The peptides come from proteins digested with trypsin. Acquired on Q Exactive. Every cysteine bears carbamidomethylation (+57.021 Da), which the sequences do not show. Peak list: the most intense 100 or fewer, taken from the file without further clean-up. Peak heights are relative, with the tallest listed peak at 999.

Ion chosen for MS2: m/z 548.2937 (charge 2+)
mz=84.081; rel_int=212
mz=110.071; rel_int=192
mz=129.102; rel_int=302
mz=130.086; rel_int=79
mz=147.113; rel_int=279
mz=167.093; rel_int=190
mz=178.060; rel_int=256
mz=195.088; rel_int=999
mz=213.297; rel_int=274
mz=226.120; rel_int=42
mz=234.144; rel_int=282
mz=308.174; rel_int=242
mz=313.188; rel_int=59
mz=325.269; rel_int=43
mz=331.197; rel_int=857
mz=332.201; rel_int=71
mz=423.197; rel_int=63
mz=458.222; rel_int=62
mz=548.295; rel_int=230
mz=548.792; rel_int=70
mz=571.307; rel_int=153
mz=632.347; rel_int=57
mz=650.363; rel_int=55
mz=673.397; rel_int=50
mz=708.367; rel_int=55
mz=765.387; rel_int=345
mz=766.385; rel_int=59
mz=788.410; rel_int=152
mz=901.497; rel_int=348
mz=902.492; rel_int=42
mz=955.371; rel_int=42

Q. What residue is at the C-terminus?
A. Lysine (K).

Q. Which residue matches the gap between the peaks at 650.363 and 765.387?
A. Subtraction gives 115.024, which matches the residue mass of aspartate (D) (115.027).

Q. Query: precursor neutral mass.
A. 1094.573 Da, which is the difference m/z − 1.00728 multiplied by 2.

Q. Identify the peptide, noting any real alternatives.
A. GHLDKVDPSK
Assignment confidence: 99%

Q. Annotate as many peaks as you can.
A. immonium K-NH3 = 84.081, immonium H = 110.071, y1-H2O = 129.102, y1-NH3 = 130.086, y1 = 147.113, a2 = 167.093, b2 = 195.088, y2 = 234.144, b3 = 308.174, y3-H2O = 313.188, y3 = 331.197, y3 isotope = 332.201, b4 = 423.197, int(DKVD) = 458.222, prec++ = 548.295, prec++ isotope = 548.792, b6-H2O = 632.347, b6 = 650.363, b7 = 765.387, b7 isotope = 766.385, y7 = 788.410, y8 = 901.497, y8 isotope = 902.492

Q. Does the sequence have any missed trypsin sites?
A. 1, C-terminal to K5.